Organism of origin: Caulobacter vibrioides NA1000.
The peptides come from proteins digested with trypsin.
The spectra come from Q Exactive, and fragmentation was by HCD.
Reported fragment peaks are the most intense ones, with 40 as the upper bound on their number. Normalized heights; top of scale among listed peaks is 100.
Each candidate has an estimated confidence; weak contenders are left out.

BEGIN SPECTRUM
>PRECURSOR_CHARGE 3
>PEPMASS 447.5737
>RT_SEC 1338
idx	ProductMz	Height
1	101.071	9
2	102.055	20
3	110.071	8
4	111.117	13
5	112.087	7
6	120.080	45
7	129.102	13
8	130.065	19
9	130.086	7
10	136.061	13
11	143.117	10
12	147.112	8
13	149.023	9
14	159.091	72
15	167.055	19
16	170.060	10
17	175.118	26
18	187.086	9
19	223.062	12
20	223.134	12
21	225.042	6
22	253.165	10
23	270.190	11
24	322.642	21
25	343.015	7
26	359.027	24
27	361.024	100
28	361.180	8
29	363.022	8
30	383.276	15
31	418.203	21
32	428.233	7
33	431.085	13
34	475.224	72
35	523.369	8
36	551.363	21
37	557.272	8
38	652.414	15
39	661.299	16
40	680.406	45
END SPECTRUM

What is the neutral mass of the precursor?
A neutral mass of 1339.699 Da follows from (m/z − 1.00728) × 3.

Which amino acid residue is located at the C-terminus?
Arginine, R.

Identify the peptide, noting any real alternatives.
LRLPAEWGGGER
Match confidence: 99%

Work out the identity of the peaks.
102.06: imm(E), 112.09: imm(R-NH3), 159.09: imm(W), 175.12: y1, 253.17: b2-NH3, 270.19: b2, 322.64: y6-NH3^2+, 361.18: y3, 383.28: b3, 418.20: y4, 475.22: y5, 523.37: a5, 551.36: b5, 652.41: a6, 661.30: y6, 680.41: b6

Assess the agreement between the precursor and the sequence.
Theory gives m/z 447.5738; the error is then -0.3 ppm.